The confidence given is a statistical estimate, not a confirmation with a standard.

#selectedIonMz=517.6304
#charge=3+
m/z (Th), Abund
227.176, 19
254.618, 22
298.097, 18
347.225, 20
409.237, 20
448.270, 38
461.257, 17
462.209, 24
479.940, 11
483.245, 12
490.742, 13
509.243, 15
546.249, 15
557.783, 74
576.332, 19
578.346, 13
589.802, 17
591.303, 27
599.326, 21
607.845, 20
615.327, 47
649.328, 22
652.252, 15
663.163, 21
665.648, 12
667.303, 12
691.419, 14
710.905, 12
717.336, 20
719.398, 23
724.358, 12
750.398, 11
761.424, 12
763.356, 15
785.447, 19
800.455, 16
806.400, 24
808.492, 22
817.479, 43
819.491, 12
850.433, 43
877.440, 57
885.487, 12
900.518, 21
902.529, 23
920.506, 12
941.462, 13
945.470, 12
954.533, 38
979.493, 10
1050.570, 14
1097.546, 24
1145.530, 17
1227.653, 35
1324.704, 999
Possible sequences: {"LIPLC(+57.02)HQLQTVTK": "very high"}
Modified residues: carbamidomethylation on C5
Calculated monoisotopic mass: 1549.8650 Da
Error: +2.8 ppm
Share of listed intensity explained: 65%
Bond coverage: 9 of 12
Source protein: Alpha-catulin (CTNNAL1, Q9UBT7)
Residues: 663-675
Order not shown by the fragments: Q7-L8, V11-K13
Matched peaks: y3 = 347.225, y4 = 448.270, y5 = 576.332, y7 = 817.479, y7++ = 409.237, y8 = 954.533, y9++ = 557.783, y10 = 1227.653, y11 = 1324.704, y12++ = 719.398, b2 = 227.176, y7-NH3 = 800.455, y9-NH3 = 1097.546, int(C(+57.02)H) = 298.097

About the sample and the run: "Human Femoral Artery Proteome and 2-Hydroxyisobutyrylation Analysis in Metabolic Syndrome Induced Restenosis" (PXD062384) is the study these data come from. The sample material stems from Homo sapiens. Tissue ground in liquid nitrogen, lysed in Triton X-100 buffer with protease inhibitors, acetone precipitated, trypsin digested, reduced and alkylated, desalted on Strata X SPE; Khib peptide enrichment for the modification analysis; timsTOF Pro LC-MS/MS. Protein cleavage by trypsin. Acquisition was done on timsTOF Pro. Charge deconvolution was applied to those fragments whose charge was readable.